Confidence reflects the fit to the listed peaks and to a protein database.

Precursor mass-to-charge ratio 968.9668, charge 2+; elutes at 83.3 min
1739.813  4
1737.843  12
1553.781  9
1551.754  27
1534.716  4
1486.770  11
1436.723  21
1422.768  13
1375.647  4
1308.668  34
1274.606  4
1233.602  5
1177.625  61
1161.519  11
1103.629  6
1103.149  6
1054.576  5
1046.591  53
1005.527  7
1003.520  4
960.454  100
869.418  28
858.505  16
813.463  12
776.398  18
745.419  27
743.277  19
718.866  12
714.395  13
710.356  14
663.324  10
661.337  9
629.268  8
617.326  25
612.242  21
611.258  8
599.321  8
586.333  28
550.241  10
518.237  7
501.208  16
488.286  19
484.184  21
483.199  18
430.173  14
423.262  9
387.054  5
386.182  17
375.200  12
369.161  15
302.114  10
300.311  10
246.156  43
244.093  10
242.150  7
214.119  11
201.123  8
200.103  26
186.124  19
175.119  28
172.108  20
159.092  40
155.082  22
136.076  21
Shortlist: {"QAWDQMMSTLKELEAR": 0.99}
Mods: none
Molecular formula: C82H133N23O27S2
Theoretical neutral mass: 1935.9183 Da
Precursor mass error: +0.4 ppm
Cleavages seen: 13 of 15
Neutral mass: 1935.919 Da
Residues whose order the peaks leave open: Q1-A2, S8-T9
Peak identities: {"parent-NH3++": 960.454, "y10": 1177.625, "y9": 1046.591, "y2": 246.156, "imm(W)": 159.092, "y11": 1308.668, "y1": 175.119, "y14++": 869.418, "y6": 745.419, "y13": 1551.754, "b2": 200.103, "y5": 617.326, "b5-NH3": 612.242, "y12": 1436.723, "b4-NH3": 484.184, "a2": 172.108, "b6-NH3": 743.277, "y4": 488.286, "b4-H2O": 483.199, "b3": 386.182, "b4": 501.208, "y7": 858.505, "y12-NH3++": 710.356, "internal-WDQ": 430.173, "y12++": 718.866, "y14": 1737.843, "y3": 375.200, "internal-DQ": 244.093, "internal-WD": 302.114, "b5": 629.268, "y5-H2O": 599.321, "b5-H2O": 611.258, "y13-NH3": 1534.716}

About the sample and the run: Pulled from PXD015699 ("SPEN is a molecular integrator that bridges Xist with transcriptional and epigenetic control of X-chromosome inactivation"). This one is from Mus musculus. Proteolytic enzyme: trypsin. The fragmentation method was HCD, and the measurements were made on Q Exactive HF-X.